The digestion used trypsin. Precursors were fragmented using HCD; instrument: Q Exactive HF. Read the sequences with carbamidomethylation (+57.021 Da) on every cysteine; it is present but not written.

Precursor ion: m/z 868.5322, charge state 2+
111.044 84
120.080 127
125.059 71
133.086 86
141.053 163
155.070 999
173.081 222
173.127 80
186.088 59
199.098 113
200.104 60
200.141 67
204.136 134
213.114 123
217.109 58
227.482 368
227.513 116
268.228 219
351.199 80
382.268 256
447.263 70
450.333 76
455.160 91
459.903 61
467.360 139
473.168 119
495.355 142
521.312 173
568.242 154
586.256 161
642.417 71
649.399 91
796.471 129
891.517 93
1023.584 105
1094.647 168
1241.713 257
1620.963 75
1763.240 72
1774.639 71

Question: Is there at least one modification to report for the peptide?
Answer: Yes. Modification list: myristoylation on the N-terminus.

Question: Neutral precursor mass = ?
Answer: The m/z less the proton mass (1.00728), all multiplied by 2, is 1735.050 Da.

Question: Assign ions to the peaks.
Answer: imm F = 120.080, y2 = 204.136, b1 = 268.228, y3 = 351.199, b2 = 382.268, y4-NH3 = 447.263, a3 = 467.360, b3 = 495.355, y5 = 521.312, b4 = 642.417, y6 = 649.399, y7 = 796.471, y9 = 1023.584, y10 = 1094.647, y11 = 1241.713

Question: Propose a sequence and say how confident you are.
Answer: [+210.1984]-GNIFANLFKGLFGK - 90%

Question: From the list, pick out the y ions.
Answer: y2, y3, y5, y6, y7, y9, y10 and y11.

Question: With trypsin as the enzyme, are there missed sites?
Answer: Total missed: 1 (after K9).

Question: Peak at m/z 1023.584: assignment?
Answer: The peak at m/z 1023.584 is assigned to y9, which represents the last 9 residues (NLFKGLFGK), charge 1+.

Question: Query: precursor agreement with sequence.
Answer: Compared with the calculated m/z (868.5291), the error amounts to +3.6 ppm.